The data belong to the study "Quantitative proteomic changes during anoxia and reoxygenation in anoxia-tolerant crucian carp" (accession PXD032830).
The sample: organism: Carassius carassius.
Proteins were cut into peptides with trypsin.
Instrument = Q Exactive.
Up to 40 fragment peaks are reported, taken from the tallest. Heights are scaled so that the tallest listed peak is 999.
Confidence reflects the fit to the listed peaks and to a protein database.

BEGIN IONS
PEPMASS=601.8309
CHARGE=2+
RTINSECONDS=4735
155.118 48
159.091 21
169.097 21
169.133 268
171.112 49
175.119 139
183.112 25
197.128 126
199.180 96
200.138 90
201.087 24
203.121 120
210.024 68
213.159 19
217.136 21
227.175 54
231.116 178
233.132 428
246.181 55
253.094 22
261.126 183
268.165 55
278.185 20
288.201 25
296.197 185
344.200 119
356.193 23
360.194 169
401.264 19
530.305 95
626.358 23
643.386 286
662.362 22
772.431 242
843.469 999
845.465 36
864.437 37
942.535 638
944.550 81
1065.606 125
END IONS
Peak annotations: 175.119 -> y1; 288.201 -> y2; 530.305 -> y4; 643.386 -> y5; 772.431 -> y6; 843.469 -> y7; 942.535 -> y8; 261.126 -> b2; 360.194 -> b3; 626.358 -> y5-NH3; 197.128 -> b2-CH4SO; 296.197 -> b3-CH4SO; 233.132 -> a2; 171.112 -> int. VA; 201.087 -> int. AE; 213.159 -> int. LV; 356.193 -> int. LNQ
Plausible peptides: {"M[Oxidation]LVAELNQLR": "confident"}
Molecular formula: C51H91N15O16S
Monoisotopic mass: 1201.6489 Da
Mass error: -1.4 ppm
Matched intensity: 70%
Backbone bonds with an ion: 7 of 9
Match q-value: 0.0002
Observed mass: 1201.647 Da
Order taken from the database: M1-L2, N7-Q8